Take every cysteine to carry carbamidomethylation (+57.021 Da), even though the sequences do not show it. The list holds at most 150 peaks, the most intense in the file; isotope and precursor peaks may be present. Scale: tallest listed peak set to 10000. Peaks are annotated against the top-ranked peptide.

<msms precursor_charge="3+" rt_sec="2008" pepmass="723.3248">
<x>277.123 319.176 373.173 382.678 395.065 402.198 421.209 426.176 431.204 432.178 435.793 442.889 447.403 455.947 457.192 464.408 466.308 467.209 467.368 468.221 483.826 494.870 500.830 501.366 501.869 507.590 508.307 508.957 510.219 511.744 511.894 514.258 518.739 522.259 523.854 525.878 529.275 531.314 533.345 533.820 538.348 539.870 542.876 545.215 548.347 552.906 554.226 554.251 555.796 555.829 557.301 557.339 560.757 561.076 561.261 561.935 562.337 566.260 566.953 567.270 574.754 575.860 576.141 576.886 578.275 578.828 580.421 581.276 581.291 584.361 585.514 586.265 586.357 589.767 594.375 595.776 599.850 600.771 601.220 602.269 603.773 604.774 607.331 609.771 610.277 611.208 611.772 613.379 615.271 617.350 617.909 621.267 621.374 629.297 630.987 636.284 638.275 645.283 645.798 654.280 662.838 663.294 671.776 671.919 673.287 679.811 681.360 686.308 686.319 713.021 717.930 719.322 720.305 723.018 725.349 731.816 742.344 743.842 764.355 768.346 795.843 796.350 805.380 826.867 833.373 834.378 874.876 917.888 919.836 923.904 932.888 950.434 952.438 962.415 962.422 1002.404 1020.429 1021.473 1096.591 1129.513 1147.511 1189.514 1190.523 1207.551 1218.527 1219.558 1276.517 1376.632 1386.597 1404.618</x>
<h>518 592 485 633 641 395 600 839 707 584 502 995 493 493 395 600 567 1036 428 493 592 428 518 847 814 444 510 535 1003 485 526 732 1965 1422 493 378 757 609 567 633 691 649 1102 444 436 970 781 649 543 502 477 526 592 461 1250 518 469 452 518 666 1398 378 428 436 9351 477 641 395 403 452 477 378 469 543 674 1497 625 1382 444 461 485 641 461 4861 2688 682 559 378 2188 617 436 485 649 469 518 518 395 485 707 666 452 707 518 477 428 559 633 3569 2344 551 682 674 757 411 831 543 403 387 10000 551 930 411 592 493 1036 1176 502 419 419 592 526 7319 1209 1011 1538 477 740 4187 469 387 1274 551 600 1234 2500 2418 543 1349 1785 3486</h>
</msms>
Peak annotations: 578.28 y6, 764.36 y7 +W, 382.68 y7++, 950.43 y8 +W, 1021.47 y9 +A, 603.77 y11++ +GQ, 1020.43 y19++, 615.27 b6, 686.31 b7 +A, 833.37 b8 +F, 962.42 b9 +E, 510.22 b10++ +G, 1147.51 b11 +Q, 1218.53 b12 +A, 609.77 b12++, 1404.62 b13 +W, 795.84 b14++ +W, 874.88 b16++ +GT, 402.20 y4-H2O, 561.26 y6-NH3, 467.21 y8-NH3++, 566.26 y10-H2O++, 1189.51 y11-NH3, 768.35 y14-H2O++, 1002.40 b10-NH3, 600.77 b12-H2O++, 1386.60 b13-H2O, 923.90 b17-NH3++, 805.38 a8, 610.28 b12++ 13C, 796.35 b14++ 13C, 1190.52 y11-NH3 13C
Best candidate: KGDDAQAFEGQAWWGTDASK [99%]
Modified residues: none
Molecular formula: C95H134N26O33
Monoisotopic mass: 2166.9607 Da
Precursor error: -3.7 ppm
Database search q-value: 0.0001
Protein match: Copper resistance protein B (CCNA_01016, A0A0H3C699)
Position in protein: 124-143
Order not shown by the fragments: G2-Q6, G15-T16, D17-K20

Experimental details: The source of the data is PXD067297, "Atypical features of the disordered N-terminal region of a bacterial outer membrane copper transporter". Source species: Caulobacter vibrioides NA1000. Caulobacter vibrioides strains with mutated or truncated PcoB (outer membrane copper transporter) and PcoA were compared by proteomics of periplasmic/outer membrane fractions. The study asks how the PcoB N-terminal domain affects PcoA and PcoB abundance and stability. Recorded for this sample: strain: NA1000; medium: PYE. The digesting enzyme was trypsin. Tandem mass spectra were obtained on timsTOF Pro.